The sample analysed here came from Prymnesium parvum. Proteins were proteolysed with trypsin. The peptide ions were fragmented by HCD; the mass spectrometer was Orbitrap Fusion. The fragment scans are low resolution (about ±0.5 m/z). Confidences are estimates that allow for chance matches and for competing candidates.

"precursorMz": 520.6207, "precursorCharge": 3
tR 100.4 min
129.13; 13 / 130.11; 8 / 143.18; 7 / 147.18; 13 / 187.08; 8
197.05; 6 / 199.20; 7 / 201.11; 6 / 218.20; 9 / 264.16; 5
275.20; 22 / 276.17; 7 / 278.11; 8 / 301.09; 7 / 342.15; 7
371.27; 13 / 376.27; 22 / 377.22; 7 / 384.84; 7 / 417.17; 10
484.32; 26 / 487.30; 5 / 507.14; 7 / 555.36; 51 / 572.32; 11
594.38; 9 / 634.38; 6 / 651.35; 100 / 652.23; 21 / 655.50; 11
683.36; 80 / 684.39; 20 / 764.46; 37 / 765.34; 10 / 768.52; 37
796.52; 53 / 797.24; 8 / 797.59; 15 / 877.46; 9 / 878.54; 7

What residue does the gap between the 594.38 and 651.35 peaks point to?
Gap of 56.97 observed, consistent with residue mass 57.02 for glycine (G).

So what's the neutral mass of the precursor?
1558.840 Da, from (m/z − 1.00728) × 3.

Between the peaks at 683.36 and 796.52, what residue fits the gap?
The spacing comes out at 113.16. That corresponds to leucine or isoleucine (L/I), residue mass 113.08.

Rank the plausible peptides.
1. VRDLAQLIGSMTGAK (confident)

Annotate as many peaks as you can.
[(147.18, "y1"), (201.11, "y2-17"), (218.20, "y2"), (275.20, "y3"), (278.11, "b5^2"), (342.15, "b6^2"), (371.27, "b3"), (376.27, "y4"), (377.22, "y4 13C"), (484.32, "b4"), (555.36, "b5"), (594.38, "y6"), (651.35, "y7"), (652.23, "y7 13C"), (655.50, "a6"), (683.36, "b6"), (684.39, "b6 13C"), (764.46, "y8"), (765.34, "y8 13C"), (796.52, "b7"), (877.46, "y9")]

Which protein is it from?
NAD-dependent epimerase/dehydratase domain-containing protein (AB1Y20_016626, A0AB34ID10), residues 354 to 368.

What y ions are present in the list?
y1, y2, y3, y4, y6, y7, y8 and y9.

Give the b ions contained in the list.
b3, b4, b5, b6 and b7.